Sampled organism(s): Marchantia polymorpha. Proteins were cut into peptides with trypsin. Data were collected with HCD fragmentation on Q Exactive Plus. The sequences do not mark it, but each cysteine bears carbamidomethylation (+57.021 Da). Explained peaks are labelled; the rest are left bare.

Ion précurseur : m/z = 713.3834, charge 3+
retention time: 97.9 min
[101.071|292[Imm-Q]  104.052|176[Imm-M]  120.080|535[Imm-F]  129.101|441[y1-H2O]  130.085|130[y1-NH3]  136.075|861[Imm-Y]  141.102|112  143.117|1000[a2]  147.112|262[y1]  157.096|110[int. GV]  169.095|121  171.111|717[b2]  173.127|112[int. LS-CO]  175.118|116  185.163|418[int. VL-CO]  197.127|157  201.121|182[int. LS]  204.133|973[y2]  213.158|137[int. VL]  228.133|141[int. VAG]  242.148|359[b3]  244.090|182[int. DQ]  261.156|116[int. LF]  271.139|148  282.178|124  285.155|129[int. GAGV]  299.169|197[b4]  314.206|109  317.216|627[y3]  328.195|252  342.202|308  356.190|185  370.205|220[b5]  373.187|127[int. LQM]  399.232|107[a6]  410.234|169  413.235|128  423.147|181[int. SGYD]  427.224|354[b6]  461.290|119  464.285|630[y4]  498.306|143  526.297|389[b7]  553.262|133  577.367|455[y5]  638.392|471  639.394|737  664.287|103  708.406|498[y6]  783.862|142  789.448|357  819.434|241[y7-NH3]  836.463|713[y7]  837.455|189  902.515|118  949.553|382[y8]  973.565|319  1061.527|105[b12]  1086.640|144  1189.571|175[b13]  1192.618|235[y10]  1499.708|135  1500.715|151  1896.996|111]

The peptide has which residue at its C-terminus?
Lysine (K).

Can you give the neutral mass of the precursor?
The value is 2137.128 Da, the product of (m/z − 1.00728) and 3.

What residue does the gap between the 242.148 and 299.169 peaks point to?
The spacing of 57.021 matches glycine (G), whose residue mass is 57.021.

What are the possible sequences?
AVAGAGVLSGYDQLQMLFLGK
Estimated probability: 0.99

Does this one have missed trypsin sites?
None were missed.

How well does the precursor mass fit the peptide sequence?
A theoretical m/z of 713.3820 puts the error at +2.0 ppm.